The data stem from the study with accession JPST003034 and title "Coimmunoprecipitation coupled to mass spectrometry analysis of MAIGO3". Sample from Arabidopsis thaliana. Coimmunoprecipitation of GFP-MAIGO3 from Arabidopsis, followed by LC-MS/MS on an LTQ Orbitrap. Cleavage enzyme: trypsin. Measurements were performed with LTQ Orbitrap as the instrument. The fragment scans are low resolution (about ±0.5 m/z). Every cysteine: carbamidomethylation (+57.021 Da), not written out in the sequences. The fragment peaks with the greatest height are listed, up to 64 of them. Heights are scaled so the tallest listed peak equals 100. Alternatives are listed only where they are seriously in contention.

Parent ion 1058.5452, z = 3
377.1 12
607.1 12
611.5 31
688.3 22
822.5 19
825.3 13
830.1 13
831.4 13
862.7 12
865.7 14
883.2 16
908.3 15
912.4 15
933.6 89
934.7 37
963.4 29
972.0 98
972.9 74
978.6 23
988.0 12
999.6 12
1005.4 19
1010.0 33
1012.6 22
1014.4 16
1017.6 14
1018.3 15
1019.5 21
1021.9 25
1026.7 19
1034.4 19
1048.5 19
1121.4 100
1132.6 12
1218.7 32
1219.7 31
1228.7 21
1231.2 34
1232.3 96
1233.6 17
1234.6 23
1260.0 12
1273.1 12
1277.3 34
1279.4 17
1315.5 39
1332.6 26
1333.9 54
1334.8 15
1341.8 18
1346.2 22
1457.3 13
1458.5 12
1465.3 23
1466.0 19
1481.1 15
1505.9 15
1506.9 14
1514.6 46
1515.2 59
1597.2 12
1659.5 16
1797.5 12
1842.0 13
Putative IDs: {"TLFDKIN(deam)GIEVPSVDLVNGLDPQSPYDVK": "medium, 80%"}
Measured neutral mass: 3172.614 Da
Peak annotations:
377.1 12 unassigned
607.1 12 unassigned
611.5 31 unassigned
688.3 22 unassigned
822.5 19 unassigned
825.3 13 unassigned
830.1 13 unassigned
831.4 13 unassigned
862.7 12 unassigned
865.7 14 unassigned
883.2 16 unassigned
908.3 15 unassigned
912.4 15 unassigned
933.6 89 y8+
934.7 37 y8+ 13C
963.4 29 unassigned
972.0 98 y18++
972.9 74 unassigned
978.6 23 b18++
988.0 12 unassigned
999.6 12 unassigned
1005.4 19 unassigned
1010.0 33 unassigned
1012.6 22 y19-H2O++
1014.4 16 unassigned
1017.6 14 unassigned
1018.3 15 unassigned
1019.5 21 unassigned
1021.9 25 y19++
1026.7 19 unassigned
1034.4 19 unassigned
1048.5 19 y9+
1121.4 100 b21++
1132.6 12 b10+
1218.7 32 y11+
1219.7 31 unassigned
1228.7 21 y23++
1231.2 34 unassigned
1232.3 96 unassigned
1233.6 17 b23++
1234.6 23 unassigned
1260.0 12 unassigned
1273.1 12 unassigned
1277.3 34 b24++
1279.4 17 unassigned
1315.5 39 unassigned
1332.6 26 y12+
1333.9 54 unassigned
1334.8 15 unassigned
1341.8 18 unassigned
1346.2 22 unassigned
1457.3 13 unassigned
1458.5 12 unassigned
1465.3 23 unassigned
1466.0 19 unassigned
1481.1 15 unassigned
1505.9 15 unassigned
1506.9 14 unassigned
1514.6 46 b28++
1515.2 59 unassigned
1597.2 12 unassigned
1659.5 16 unassigned
1797.5 12 unassigned
1842.0 13 b17+